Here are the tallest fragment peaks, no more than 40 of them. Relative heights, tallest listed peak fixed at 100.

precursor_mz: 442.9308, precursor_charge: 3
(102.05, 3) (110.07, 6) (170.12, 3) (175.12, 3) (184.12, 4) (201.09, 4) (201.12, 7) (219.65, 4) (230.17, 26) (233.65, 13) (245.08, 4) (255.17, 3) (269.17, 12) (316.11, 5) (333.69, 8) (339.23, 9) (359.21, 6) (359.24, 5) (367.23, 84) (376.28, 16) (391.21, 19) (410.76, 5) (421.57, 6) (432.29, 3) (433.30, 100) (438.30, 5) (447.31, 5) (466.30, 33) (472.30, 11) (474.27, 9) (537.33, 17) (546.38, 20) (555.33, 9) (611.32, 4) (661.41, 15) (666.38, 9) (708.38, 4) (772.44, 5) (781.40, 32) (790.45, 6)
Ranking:
1. [TMT6plex]-HVAEDLGK[TMT6plex] [high]
Modified residues: a TMT 6/10/11-plex tag on the N-terminus and a TMT 6/10/11-plex tag on K8
Share of listed intensity explained: 84%
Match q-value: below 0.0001
Source protein: enoyl-CoA hydratase (HADHA, A0ABI7XMS2)
Protein positions: 598-605
Measured neutral mass: 1325.771 Da
Order not shown by the fragments: none
Fragment annotation: 376.28 [y1]; 433.30 [y2]; 546.38 [y3]; 661.41 [y4]; 790.45 [y5]; 367.23 [b1]; 184.12 [b1++]; 466.30 [b2]; 233.65 [b2++]; 537.33 [b3]; 269.17 [b3++]; 666.38 [b4]; 333.69 [b4++]; 781.40 [b5]; 391.21 [b5++]; 772.44 [y5-H2O]; 339.23 [a1]; 438.30 [a2]; 201.09 [int AE]; 245.08 [int ED]; 316.11 [int AED]; 102.05 [E immonium]; 110.07 [H immonium]; 230.17 [tag ion]

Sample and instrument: The sample was taken from Felis catus. The sample: material: kidney cortex. The peptides come from proteins digested with trypsin. Spectra were acquired on Orbitrap Fusion Lumos.